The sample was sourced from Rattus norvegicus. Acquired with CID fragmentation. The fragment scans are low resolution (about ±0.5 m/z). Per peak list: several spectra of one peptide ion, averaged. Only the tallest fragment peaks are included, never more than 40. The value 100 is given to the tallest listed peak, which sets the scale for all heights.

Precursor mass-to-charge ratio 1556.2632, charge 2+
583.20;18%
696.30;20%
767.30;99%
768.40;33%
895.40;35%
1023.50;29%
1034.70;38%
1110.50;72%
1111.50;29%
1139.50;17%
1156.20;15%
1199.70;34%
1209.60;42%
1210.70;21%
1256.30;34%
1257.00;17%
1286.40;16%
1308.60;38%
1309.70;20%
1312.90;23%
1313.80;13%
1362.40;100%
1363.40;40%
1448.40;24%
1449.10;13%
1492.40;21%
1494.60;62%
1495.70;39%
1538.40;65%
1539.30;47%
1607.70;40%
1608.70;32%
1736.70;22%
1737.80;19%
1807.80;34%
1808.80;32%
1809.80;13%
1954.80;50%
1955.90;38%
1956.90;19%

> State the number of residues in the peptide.
Number of residues: 30.

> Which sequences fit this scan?
ESGDVLLSGADIFAELGEVVSGAKPAYC(+57.02)EK
Conf.: 0.99

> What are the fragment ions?
583.20 is b6-18, 696.30 is b7-18, 767.30 is y6, 768.40 is y6 13C, 895.40 is y7, 1023.50 is y9, 1034.70 is y19^2, 1110.50 is y10, 1111.50 is y10 13C, 1139.50 is b12-18, 1156.20 is y22^2, 1199.70 is y23^2, 1209.60 is y11, 1210.70 is y11 13C, 1256.30 is y24^2, 1257.00 is b26^2, 1308.60 is y12, 1309.70 is y12 13C, 1312.90 is y25^2, 1362.40 is y26^2, 1448.40 is y28^2, 1494.60 is y14, 1495.70 is y14 13C, 1607.70 is y15, 1608.70 is y15 13C, 1736.70 is y16, 1737.80 is y16 13C, 1807.80 is y17, 1808.80 is y17 13C, 1954.80 is y18, 1955.90 is y18 13C

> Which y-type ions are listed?
y6, y7, y9, y10, y11, y12, y14, y15, y16, y17, y18, y19, y22, y23, y24, y25, y26 and y28.

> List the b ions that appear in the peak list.
b26.